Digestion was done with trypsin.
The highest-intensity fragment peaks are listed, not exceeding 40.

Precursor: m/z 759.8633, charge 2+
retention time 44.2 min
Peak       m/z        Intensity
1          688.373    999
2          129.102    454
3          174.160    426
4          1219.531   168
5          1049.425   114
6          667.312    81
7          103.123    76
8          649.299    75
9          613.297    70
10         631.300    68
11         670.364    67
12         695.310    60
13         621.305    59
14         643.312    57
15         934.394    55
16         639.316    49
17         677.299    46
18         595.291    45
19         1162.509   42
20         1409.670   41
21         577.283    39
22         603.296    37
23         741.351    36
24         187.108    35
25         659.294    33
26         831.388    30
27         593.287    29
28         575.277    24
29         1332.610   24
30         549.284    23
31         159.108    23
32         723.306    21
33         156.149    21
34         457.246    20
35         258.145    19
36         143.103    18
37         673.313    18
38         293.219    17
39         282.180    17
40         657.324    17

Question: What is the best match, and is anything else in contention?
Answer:
* VSIGLDCASSEFYK (confidence 99%)

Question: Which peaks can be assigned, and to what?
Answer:
129.102	y1-H2O
1219.531	y11
1049.425	y9
934.394	y8
1162.509	y10
187.108	b2
831.388	y7
1332.610	y12
457.246	y3
673.313	y5
282.180	b3-H2O

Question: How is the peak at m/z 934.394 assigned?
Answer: The peak at m/z 934.394 belongs to y8, i.e. the last 8 residues (CASSEFYK), charge 1+.

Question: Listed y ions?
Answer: y3, y5, y7, y8, y9, y10, y11 and y12.

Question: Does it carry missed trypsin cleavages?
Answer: No.

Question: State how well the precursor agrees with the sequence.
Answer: We calculate m/z 759.8609, so the error is +3.2 ppm.